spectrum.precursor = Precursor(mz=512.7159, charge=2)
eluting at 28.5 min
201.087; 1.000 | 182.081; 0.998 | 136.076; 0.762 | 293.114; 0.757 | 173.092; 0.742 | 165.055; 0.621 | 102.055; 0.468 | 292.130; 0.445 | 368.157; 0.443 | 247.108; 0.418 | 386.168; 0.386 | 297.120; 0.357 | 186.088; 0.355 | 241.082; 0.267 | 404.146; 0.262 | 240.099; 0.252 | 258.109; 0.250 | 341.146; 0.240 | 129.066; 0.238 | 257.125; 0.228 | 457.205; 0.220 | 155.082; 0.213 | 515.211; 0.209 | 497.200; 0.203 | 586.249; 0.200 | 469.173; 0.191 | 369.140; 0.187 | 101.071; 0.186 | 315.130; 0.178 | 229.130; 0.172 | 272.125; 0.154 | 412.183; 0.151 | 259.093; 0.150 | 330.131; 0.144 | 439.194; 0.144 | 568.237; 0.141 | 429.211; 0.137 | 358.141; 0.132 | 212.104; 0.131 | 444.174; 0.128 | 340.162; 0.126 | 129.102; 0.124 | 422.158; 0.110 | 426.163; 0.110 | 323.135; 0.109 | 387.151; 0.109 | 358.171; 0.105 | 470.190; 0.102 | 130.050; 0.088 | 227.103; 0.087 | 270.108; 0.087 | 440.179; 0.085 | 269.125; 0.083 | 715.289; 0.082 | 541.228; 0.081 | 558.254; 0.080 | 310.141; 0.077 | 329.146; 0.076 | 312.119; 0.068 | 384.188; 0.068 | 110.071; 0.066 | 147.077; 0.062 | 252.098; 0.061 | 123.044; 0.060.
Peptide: AEAGGAEEQY [near certain, 99%]
Mass error: +2.7 ppm | Share of listed intensity explained: 68% | Taxon: Homo sapiens | Observed mass: 1023.417 Da | Stretches of unproven order: A1-E2
Ion assignments: 201.087 = b2 | 182.081 = y1 | 136.076 = imm(Y) | 293.114 = y2-17 | 173.092 = a2 | 102.055 = imm(E) | 292.130 = y2-18 | 368.157 = b5-18 | 386.168 = b5 | 186.088 = int(AGG) | 241.082 = int(EE-18) | 240.099 = int(EQ-18) | 258.109 = int(EQ) | 129.066 = int(AG) | 257.125 = int(AGGA) | 457.205 = b6 | 586.249 = b7 | 369.140 = int(EEQ-18) | 101.071 = imm(Q) | 315.130 = int(EAGG) | 272.125 = b3 | 259.093 = int(EE) | 330.131 = int(AEE) | 439.194 = b6-18 | 568.237 = b7-18 | 429.211 = a6 | 422.158 = y3-17 | 387.151 = int(EEQ) | 358.171 = a5 | 715.289 = b8 | 558.254 = a7 | 310.141 = y2 | 329.146 = b4 | 312.119 = int(AEE-18)

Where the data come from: Material from Homo sapiens was analysed. Prep note: protease digestion skipped. The instrument was Orbitrap Fusion.